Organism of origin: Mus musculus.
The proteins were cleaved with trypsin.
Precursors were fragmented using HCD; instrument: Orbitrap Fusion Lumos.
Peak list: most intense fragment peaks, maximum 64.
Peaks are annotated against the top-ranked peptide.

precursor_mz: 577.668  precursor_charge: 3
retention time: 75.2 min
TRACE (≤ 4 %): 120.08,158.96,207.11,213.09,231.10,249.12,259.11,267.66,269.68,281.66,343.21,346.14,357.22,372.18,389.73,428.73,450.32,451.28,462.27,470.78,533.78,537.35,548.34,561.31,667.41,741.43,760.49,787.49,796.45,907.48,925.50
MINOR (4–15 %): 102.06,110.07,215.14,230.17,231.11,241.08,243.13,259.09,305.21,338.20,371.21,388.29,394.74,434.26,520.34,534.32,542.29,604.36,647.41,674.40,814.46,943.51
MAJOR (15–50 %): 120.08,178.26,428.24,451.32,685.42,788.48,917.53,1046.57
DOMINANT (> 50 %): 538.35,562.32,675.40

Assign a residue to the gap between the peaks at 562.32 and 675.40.
The interval measures 113.08 and matches leucine or isoleucine (L/I), residue mass 113.08.

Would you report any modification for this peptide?
Yes, it is modified: a TMTpro tag on the N-terminus and a TMTpro tag on K9.

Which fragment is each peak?
451.32 [y1], 538.35 [y2], 269.68 [y2 2+], 685.42 [y3], 343.21 [y3 2+], 814.46 [y4], 943.51 [y5], 434.26 [b1], 562.32 [b2], 675.40 [b3], 788.48 [b4], 917.53 [b5], 1046.57 [b6], 520.34 [y2-H2O], 667.41 [y3-H2O], 796.45 [y4-H2O], 925.50 [y5-H2O], 534.32 [a2], 647.41 [a3], 760.49 [a4], 215.14 [int LE-CO], 231.10 [int EE-CO], 241.08 [int EE-H2O], 243.13 [int LE], 259.09 [int EE], 372.18 [int LEE], 102.06 [immonium E], 120.08 [immonium F], 305.21 [cleaved tag]

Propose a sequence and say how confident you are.
(tmtpro)-EQILEEFSK(tmtpro)
P(correct): 99%